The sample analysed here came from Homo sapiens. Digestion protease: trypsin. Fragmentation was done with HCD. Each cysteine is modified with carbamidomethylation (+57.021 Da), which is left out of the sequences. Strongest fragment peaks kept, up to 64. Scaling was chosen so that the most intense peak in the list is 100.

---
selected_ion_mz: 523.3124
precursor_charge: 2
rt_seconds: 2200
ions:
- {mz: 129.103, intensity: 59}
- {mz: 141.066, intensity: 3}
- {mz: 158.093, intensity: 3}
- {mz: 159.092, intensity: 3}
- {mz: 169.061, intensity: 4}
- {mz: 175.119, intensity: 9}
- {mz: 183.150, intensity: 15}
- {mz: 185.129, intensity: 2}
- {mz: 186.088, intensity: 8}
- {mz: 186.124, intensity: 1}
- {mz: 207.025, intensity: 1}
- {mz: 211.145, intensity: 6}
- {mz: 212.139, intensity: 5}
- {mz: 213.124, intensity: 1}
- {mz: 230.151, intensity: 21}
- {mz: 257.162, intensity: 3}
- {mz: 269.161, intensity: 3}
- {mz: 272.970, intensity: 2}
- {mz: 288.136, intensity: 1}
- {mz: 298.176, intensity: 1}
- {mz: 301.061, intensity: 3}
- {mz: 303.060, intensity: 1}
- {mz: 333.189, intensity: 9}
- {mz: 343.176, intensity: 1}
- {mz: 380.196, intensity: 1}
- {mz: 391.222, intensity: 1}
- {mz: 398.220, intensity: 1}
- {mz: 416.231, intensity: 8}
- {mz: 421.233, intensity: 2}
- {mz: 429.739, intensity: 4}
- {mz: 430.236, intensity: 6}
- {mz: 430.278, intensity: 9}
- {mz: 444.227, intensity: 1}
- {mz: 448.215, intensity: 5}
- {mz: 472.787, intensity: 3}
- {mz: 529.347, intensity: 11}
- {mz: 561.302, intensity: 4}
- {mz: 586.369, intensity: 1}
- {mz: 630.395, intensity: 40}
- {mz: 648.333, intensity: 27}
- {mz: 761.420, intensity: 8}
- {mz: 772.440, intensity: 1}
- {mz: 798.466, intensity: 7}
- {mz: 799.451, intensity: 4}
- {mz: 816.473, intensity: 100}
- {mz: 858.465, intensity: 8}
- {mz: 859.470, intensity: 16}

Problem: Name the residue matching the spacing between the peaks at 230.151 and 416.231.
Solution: Peak-to-peak difference 186.080; matches tryptophan (W), residue mass 186.079.

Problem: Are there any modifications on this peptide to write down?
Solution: No, nothing to report.

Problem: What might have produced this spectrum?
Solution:
- TKWTVGVVR, 0.99

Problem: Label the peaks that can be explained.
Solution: 158.09: y1-NH3; 159.09: imm. W; 175.12: y1; 212.14: b2-H2O; 213.12: b2-NH3; 230.15: b2; 257.16: y2-NH3; 288.14: internal WT; 398.22: b3-H2O; 416.23: b3; 430.28: y4; 444.23: internal WTVG; 472.79: y8^2; 529.35: y5; 630.40: y6; 772.44: b7; 798.47: y7-H2O; 799.45: y7-NH3; 816.47: y7

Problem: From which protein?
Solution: E3 ubiquitin-protein ligase TRIM69 (TRIM69, Q86WT6), residues 388 to 396.